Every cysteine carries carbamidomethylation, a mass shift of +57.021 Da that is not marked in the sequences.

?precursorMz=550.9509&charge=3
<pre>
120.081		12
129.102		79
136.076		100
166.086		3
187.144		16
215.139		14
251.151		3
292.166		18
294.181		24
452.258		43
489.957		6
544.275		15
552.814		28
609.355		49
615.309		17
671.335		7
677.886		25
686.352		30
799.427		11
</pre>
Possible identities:
1) LTSSAQTYLAASYKF 0.99
Modified residues: none; Theoretical neutral mass: 1649.8301 Da; Mass error: +0.5 ppm; Share of listed intensity explained: 53%; Backbone bonds with an ion: 7 of 14; From protein: Outer membrane protein H1 (oprH, Q88NM2); Taxon: Pseudomonas putida; Neutral mass: 1649.831 Da; Stretches of unproven order: L1-T2, S3-Y8, S12-Y13
Fragment annotation:
ion	m/z
y1	166.086
y2	294.181
y4	544.275
y5	615.309
y6	686.352
y7	799.427
b2	215.139
b7-H2O	671.335
a2	187.144
internal YK	292.166
F immonium	120.081
Y immonium	136.076

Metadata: The sample was taken from Pseudomonas putida KT2440. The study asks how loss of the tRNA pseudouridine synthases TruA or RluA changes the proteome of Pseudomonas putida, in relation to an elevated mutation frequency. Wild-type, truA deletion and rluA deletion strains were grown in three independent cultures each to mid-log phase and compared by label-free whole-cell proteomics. Recorded for this sample: strain: PaW85 (KT2440 isogenic); material: whole cells; genotype: truA deletion; medium: M9 glucose + casamino acids; time: mid-log phase. Cleaved with trypsin. The measurements were made on LTQ Orbitrap XL.